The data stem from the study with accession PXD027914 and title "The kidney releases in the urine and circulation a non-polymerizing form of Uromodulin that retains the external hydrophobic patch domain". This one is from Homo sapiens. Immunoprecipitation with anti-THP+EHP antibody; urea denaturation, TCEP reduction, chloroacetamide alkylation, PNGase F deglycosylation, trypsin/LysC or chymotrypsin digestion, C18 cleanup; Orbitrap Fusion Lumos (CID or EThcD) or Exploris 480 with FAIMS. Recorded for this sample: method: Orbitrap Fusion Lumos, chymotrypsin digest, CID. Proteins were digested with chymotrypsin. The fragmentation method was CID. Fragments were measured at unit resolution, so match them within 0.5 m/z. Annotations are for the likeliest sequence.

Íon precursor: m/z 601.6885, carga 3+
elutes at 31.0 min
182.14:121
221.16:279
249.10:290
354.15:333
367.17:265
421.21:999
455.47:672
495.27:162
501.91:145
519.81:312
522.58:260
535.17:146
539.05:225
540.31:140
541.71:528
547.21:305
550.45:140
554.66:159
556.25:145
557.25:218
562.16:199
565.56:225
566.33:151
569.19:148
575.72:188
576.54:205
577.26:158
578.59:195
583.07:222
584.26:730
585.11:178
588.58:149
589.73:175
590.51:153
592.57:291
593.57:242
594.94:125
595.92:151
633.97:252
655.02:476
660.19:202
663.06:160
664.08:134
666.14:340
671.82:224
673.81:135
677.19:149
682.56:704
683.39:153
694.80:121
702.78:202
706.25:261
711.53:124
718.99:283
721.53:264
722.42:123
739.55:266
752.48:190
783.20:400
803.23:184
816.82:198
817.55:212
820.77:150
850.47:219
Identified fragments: y1 at 182.14, y3 at 367.17, y4 at 495.27, y6 at 721.53, y7 at 850.47, b5 at 584.26, b8 2+ at 421.21, b10 2+ at 541.71, b12 2+ at 655.02, b13 2+ at 718.99, b14 2+ at 783.20, y13 2+ or b7-NH3 at 752.48, precursor-H2O 3+ at 595.92, b5 iso1 at 585.11, y6 iso1 at 722.42
Best candidate: GLEKRQGALELIKKGY, 0.99
PTMs: none
Chemical formula: C81H139N23O23
Theoretical neutral mass: 1802.0414 Da
Backbone bonds with an ion: 8 of 15
Species: Homo sapiens
Residues whose order the peaks leave open: G1-R5, Q6-A8